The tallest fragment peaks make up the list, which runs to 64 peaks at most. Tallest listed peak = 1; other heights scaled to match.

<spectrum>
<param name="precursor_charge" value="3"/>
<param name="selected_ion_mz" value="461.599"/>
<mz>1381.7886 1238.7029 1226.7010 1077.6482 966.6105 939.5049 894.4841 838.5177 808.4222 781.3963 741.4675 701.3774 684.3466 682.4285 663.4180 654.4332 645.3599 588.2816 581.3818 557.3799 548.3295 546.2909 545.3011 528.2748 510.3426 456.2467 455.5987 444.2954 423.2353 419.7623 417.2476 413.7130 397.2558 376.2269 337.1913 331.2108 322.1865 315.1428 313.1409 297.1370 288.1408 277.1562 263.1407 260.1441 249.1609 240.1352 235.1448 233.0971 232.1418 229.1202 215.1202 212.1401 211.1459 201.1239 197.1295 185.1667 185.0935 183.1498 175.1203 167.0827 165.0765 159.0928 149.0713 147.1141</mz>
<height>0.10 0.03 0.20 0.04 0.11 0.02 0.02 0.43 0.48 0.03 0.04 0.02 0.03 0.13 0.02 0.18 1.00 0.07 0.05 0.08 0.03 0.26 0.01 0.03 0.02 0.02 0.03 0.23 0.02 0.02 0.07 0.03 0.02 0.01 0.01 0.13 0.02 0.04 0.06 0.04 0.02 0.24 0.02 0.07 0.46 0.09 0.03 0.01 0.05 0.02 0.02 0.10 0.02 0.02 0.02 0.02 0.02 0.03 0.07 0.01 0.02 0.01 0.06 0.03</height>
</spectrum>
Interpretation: (cam)-VMEKPSPLLVGR [more likely than not]; else VM(cam)EKPSPLLVGR [less likely]
The doubt is over which residue is modified.
Precursor neutral mass: 1381.775 Da
Assignments under the best match: 175.12 -> y1+, 232.14 -> y2+, 331.21 -> y3+, 444.30 -> y4+, 557.38 -> y5+, 654.43 -> y6+, 741.47 -> y7+, 838.52 -> y8+, 419.76 -> y8++, 966.61 -> y9+, 548.33 -> y10++, 1226.70 -> y11+, 288.14 -> b2+, 413.71 -> b7++, 939.50 -> b8+, 1077.65 -> y10-H2O+, 260.14 -> a2+, 455.60 -> parent-H2O+++

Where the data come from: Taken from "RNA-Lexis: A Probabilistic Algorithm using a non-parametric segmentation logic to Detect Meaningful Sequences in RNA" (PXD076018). The biological source of the sample is Homo sapiens. The proteins had been digested by trypsin. Spectrometer: Orbitrap Exploris 480. Charge deconvolution was applied to those fragments whose charge was readable.